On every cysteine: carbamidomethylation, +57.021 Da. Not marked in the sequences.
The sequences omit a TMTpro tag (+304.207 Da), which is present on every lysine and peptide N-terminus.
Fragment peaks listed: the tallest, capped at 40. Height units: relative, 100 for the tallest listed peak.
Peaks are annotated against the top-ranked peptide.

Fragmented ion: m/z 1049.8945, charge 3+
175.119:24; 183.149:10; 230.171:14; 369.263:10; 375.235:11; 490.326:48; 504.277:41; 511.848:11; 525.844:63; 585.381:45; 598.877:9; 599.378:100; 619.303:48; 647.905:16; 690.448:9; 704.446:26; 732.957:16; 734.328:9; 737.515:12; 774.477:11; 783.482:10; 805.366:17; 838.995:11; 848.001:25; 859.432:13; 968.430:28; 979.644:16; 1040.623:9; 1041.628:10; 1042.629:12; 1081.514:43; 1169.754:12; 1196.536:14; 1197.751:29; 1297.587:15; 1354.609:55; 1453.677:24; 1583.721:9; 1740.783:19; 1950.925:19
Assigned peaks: y1 = 175.119 | b1++ = 369.263 | y3 = 375.235 | b3++ = 490.326 | y4 = 504.277 | b4++ = 525.844 | b5++ = 599.378 | y5 = 619.303 | b6++ = 647.905 | b7++ = 704.446 | b8++ = 732.957 | y6 = 734.328 | b1 = 737.515 | b9-H2O++ = 774.477 | b9++ = 783.482 | y7 = 805.366 | b10-H2O++ = 838.995 | b10++ = 848.001 | y8 = 968.430 | b3 = 979.644 | y9 = 1081.514 | a5 = 1169.754 | y10 = 1196.536 | b5 = 1197.751 | y11 = 1297.587 | y12 = 1354.609 | y13 = 1453.677 | y16 = 1740.783 | y18 = 1950.925
Ranking:
1. KLEAFPLGTEVGTDIYADDETVR - 99%
Modified residues: only the fixed ones | Calculated mass: 3146.6633 Da | Precursor mass error: -0.5 ppm | Matched intensity: 84% | Bond coverage: 20 of 22 | Species: Homo sapiens | Order not shown by the fragments: L2-E3, T21-V22

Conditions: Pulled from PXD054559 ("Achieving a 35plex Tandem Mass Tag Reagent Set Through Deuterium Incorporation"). Sample origin: Homo sapiens. Recorded for this sample: material: cells. Protein digestion was performed with trypsin. Fragmentation was carried out by HCD.